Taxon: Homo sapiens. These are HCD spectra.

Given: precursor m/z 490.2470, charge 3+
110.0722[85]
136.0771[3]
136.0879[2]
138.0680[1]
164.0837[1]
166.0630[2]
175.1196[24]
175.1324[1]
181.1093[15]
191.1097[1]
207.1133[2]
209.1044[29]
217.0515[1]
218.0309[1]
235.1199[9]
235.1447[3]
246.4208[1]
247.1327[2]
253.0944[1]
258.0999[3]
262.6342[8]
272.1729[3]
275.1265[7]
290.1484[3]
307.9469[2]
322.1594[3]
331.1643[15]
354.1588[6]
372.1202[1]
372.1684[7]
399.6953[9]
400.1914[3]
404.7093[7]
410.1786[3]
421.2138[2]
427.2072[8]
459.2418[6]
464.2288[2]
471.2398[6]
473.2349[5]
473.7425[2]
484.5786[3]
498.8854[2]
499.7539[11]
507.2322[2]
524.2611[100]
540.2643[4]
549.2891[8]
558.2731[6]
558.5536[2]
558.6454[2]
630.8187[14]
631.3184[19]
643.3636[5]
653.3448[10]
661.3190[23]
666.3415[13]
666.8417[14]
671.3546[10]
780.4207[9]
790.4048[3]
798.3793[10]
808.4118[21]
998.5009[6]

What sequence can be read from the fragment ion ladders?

Neutral mass 1467.719 Da (precursor m/z 490.2470, 3+).

Take water plus a proton (19.018) as the start and read the y series from the C-terminus:
y1 175.1196: +156.1018 = R
y2 290.1484: +115.0288 = D
y3 427.2072: +137.0588 = H
y4 524.2611: +97.0539 = P
y5 661.3190: +137.0579 = H
y6 798.3793: +137.0603 = H
y8 998.5009: +200.1216 = a mass that would fit L/I + S, or T + V
Mass difference, last y ion to MH+: 470.23 = an unassigned stretch

The b ladder begins at 1.007 (a proton) and is read from the N-terminus:
b2 209.1044: +208.0971 = a mass that would fit A + H
b3 372.1684: +163.0640 = Y
b4 471.2398: +99.0714 = V
b5 558.2731: +87.0333 = S
b6 671.3546: +113.0815 = L/I
b7 808.4118: +137.0572 = H

Reading, N- to C-terminus: <208.0971>YVSLHHPHDR (unresolved stretches are given as masses). Any L could be I.

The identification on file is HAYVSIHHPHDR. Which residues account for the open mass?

HA weighs 208.096, for the gap of 208.0971.
Whole peptide: calculated 1467.712 Da, measured 1467.719.

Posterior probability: 99%
Ion assignments: 110.0722 immonium H, 136.0771 immonium Y, 175.1196 y1, 181.1093 a2, 209.1044 b2, 235.1199 HP internal, 247.1327 HH-28 internal, 253.0944 HD internal, 262.6342 y4(2+), 275.1265 HH internal, 290.1484 y2, 322.1594 y5-18(2+), 331.1643 y5(2+), 354.1588 b3-18, 372.1684 b3, 399.6953 y6(2+), 404.7093 b7(2+), 410.1786 y3-17, 421.2138 AYVS internal, 427.2072 y3, 464.2288 b8-18(2+), 471.2398 b4, 473.2349 b8(2+), 484.5786 parent-17(3+), 499.7539 y8(2+), 507.2322 y4-17, 524.2611 y4, 540.2643 b5-18, 549.2891 y9(2+), 558.2731 b5, 630.8187 y10(2+), 631.3184 y10(2+) iso1, 643.3636 a6, 653.3448 b6-18, 661.3190 y5, 666.3415 y11(2+), 666.8417 y11(2+) iso1, 671.3546 b6, 780.4207 a7, 790.4048 b7-18, 798.3793 y6, 808.4118 b7, 998.5009 y8